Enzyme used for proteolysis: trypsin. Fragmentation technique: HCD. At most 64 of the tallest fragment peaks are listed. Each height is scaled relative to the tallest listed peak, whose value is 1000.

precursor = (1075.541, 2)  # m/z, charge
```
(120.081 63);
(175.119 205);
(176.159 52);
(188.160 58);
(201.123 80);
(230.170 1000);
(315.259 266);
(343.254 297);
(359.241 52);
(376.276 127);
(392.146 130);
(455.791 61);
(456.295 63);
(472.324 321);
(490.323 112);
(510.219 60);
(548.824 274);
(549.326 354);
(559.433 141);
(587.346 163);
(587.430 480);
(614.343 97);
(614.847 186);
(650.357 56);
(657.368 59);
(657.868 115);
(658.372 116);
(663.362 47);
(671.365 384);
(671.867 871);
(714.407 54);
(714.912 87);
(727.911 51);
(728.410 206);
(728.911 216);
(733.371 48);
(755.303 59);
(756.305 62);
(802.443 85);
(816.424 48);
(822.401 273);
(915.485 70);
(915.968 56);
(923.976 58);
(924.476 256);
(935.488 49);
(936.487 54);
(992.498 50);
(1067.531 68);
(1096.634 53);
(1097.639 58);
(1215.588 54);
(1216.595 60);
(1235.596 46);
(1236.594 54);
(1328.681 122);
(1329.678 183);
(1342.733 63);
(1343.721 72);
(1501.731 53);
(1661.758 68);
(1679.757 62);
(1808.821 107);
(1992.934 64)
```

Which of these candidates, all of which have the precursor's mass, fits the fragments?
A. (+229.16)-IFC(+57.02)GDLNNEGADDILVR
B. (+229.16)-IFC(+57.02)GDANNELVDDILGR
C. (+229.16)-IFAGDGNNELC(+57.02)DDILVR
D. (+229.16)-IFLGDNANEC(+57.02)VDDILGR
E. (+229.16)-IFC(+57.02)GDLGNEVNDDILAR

E - (+229.16)-IFC(+57.02)GDLGNEVNDDILAR.

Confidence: 0.99
Matched peaks: 175.119 (y1 +R), 359.241 (y3 +LA), 472.324 (y4 +I), 587.346 (y5 +D), 816.424 (y7 +ND), 915.485 (y8 +V), 1215.588 (y11 +GNE), 1328.681 (y12 +L), 343.254 (b1 +(+229.16)-I), 490.323 (b2 +F), 650.357 (b3 +C(+57.02)), 822.401 (b5 +GD), 935.488 (b6 +L), 992.498 (b7 +G), 1235.596 (b9 +NE), 315.259 (a1), 120.081 (Imm-F), 230.170 (tag ion), 936.487 (b6 13C), 1216.595 (y11 13C), 1236.594 (b9 13C), 1329.678 (y12 13C)